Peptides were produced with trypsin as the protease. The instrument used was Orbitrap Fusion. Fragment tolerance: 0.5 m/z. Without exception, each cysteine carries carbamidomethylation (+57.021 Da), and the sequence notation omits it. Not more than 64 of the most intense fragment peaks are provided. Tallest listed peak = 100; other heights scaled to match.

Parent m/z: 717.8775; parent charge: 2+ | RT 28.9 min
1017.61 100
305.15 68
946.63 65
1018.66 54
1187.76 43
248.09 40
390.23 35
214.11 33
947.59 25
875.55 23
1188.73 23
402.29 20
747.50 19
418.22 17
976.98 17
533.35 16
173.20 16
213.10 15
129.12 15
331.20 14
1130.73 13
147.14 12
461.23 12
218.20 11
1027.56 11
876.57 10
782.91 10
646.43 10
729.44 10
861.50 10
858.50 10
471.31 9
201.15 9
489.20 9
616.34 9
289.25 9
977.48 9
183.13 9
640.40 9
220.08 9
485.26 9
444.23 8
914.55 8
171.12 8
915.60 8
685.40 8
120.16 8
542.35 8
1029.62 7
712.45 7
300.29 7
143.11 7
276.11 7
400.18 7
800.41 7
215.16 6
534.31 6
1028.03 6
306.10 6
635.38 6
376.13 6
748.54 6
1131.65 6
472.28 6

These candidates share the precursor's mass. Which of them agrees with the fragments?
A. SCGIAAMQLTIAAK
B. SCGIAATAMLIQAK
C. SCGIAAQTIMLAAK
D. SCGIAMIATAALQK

C fits best. Matched b and y ions per candidate: 14 for A, 11 for B, 16 for C and 9 for D.

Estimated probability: 0.99
What each peak is: 147.14 y1, 218.20 y2, 289.25 y3, 402.29 y4, 533.35 y5, 646.43 y6, 747.50 y7, 875.55 y8, 946.63 y9, 1017.61 y10, 1130.73 y11, 1187.76 y12, 248.09 b2, 305.15 b3, 418.22 b4, 489.20 b5, 129.12 y1-H2O, 201.15 y2-NH3, 729.44 y7-H2O, 858.50 y8-NH3, 400.18 b4-H2O, 471.31 b5-H2O, 542.35 b6-H2O, 220.08 a2, 390.23 a4, 461.23 a5, 534.31 y5 13C, 748.54 y7 13C, 876.57 y8 13C, 947.59 y9 13C, 1018.66 y10 13C, 1131.65 y11 13C, 1188.73 y12 13C